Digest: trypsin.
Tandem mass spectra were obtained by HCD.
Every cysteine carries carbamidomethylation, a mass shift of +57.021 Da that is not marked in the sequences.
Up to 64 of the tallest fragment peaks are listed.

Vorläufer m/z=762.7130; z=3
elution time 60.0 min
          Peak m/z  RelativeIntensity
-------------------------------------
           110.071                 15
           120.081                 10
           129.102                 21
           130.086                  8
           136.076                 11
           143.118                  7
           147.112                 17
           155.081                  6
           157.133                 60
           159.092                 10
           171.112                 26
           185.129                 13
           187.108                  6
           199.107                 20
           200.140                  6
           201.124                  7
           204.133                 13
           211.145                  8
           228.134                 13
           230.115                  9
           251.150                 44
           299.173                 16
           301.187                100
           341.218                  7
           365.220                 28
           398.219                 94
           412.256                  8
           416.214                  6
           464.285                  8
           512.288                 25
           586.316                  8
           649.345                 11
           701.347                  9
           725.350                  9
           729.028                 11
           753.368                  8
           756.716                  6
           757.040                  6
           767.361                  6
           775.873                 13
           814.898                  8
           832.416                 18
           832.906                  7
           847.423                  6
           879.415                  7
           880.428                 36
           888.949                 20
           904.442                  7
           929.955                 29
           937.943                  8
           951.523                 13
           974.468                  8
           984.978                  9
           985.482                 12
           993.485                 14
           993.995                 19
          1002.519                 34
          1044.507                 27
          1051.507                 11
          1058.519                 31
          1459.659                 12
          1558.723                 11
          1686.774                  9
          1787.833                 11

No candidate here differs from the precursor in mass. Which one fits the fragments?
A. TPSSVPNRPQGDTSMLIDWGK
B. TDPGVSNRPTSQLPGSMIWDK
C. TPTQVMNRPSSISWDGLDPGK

C.

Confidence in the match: 99%
Annotated peaks: y1-H2O = 129.102, y1-NH3 = 130.086, y1 = 147.112, imm W = 159.092, a2 = 171.112, y2-NH3 = 187.108, b2 = 199.107, y2 = 204.133, y3 = 301.187, y4 = 416.214, y6 = 586.316, y7 = 701.347, y20³⁺ = 729.028, precursor-H2O³⁺ = 756.716, precursor-NH3³⁺ = 757.040, y15²⁺ = 814.898, b16²⁺ = 879.415, y16²⁺ = 880.428, y17²⁺ = 929.955, y9 = 974.468, y18-NH3²⁺ = 985.482, b18²⁺ = 993.485, y18²⁺ = 993.995, y19²⁺ = 1044.507